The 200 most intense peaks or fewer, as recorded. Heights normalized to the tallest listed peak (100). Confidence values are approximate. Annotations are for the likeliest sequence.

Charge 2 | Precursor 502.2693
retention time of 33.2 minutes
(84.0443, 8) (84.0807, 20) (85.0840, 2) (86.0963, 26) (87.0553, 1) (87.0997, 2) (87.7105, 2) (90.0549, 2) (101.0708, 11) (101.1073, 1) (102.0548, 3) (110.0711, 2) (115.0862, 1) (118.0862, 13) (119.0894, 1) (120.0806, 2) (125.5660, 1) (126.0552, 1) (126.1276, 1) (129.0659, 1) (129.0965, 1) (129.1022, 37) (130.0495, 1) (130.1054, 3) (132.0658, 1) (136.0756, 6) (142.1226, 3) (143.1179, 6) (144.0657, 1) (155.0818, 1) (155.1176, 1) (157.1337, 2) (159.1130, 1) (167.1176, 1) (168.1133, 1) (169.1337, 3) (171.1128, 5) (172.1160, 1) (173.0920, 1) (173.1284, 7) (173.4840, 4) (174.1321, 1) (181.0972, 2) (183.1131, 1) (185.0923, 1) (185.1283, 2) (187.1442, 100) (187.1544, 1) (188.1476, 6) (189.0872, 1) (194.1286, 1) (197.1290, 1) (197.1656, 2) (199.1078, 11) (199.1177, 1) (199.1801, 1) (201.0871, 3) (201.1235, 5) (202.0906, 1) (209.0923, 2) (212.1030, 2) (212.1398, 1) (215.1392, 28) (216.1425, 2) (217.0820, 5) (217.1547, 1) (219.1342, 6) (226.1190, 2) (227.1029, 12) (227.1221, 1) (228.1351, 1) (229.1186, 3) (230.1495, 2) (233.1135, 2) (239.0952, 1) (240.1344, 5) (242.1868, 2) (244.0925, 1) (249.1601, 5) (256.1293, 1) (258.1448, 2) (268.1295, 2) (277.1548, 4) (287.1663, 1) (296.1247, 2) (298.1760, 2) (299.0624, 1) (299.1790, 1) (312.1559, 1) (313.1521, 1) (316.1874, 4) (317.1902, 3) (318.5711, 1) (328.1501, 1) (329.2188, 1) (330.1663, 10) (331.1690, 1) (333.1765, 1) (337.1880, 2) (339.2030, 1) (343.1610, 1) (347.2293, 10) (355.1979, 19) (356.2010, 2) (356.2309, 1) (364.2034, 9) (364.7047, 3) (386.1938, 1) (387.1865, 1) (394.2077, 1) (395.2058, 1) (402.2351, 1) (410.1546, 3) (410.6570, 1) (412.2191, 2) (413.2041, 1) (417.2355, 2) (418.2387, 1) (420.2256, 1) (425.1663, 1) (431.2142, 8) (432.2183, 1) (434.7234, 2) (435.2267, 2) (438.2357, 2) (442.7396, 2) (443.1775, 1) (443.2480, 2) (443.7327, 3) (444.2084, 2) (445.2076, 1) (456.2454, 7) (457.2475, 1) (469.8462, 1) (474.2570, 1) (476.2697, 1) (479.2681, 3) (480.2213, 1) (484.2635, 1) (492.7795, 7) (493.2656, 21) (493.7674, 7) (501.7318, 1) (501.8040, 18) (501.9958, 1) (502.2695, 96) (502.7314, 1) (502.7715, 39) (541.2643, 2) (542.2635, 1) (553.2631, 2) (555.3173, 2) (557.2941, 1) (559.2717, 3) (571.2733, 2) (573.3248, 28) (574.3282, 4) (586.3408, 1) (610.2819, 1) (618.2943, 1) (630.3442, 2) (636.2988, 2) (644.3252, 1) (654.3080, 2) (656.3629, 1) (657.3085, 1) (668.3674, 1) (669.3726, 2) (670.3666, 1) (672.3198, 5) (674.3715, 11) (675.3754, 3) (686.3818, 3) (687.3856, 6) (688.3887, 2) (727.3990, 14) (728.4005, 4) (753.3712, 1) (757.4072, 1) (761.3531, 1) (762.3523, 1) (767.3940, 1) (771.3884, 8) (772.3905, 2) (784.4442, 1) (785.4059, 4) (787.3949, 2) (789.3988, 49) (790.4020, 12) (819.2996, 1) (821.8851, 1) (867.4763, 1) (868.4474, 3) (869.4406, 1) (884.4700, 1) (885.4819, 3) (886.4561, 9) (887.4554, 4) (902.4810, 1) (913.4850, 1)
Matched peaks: [(84.04, "imm(E-H2O)"), (84.08, "imm(K-NH3)"), (85.08, "imm(K-NH3) isotope"), (86.10, "imm(L/I)"), (87.10, "imm(L/I) isotope"), (101.11, "imm(K)"), (102.05, "imm(E)"), (118.09, "y1+"), (119.09, "y1+ isotope"), (171.11, "int. TP-CO"), (172.12, "int. TP-CO isotope"), (181.10, "int. TP-H2O"), (187.14, "a2+"), (188.15, "a2+ isotope"), (189.09, "int. DT-CO"), (197.13, "b2-H2O+"), (199.11, "int. TP"), (201.12, "y2-H2O+"), (209.09, "int. PE-H2O"), (212.14, "int. KT-H2O"), (215.14, "b2+"), (216.14, "b2+ isotope"), (217.08, "int. DT"), (219.13, "y2+"), (227.10, "int. PE"), (229.12, "int. LD"), (230.15, "int. KT"), (240.13, "int. EK-H2O"), (258.14, "int. EK"), (287.17, "y5++"), (312.16, "b3-H2O+"), (328.15, "int. TPE"), (329.22, "y3-H2O+"), (330.17, "b3+"), (331.17, "b3+ isotope"), (337.19, "int. PEK-H2O"), (347.23, "y3+"), (355.20, "int. PEK"), (356.20, "int. PEK isotope"), (386.19, "y7-H2O++"), (395.21, "y7++"), (413.20, "b4-H2O+"), (431.21, "b4+"), (432.22, "b4+ isotope"), (434.72, "b8-H2O++"), (442.74, "y8-H2O++"), (443.18, "int. DTPE"), (443.73, "b8++"), (456.25, "int. TPEK"), (457.25, "int. TPEK isotope"), (476.27, "y4+"), (493.27, "p-H2O++"), (493.77, "p-H2O++ isotope"), (502.27, "p++"), (502.77, "p++ isotope"), (555.32, "y5-H2O+"), (573.32, "y5+"), (574.33, "y5+ isotope"), (656.36, "y6-H2O+"), (657.31, "b6+"), (674.37, "y6+"), (675.38, "y6+ isotope"), (757.41, "a7+"), (767.39, "b7-H2O+"), (771.39, "y7-H2O+"), (772.39, "y7-H2O+ isotope"), (785.41, "b7+"), (789.40, "y7+"), (790.40, "y7+ isotope"), (868.45, "b8-H2O+"), (884.47, "y8-H2O+"), (886.46, "b8+"), (887.46, "b8+ isotope"), (902.48, "y8+")]
Top candidate: TLDTPEKTV, 0.99
Modifications: none
Molecular formula: C43H74N10O17
Theoretical neutral mass: 1002.5233 Da
Error: +0.7 ppm
Explained intensity: 68%
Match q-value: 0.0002
Precursor neutral mass: 1002.524 Da

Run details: Material from Homo sapiens was analysed. Prep note: protease digestion skipped. Setup: Orbitrap Fusion, HCD.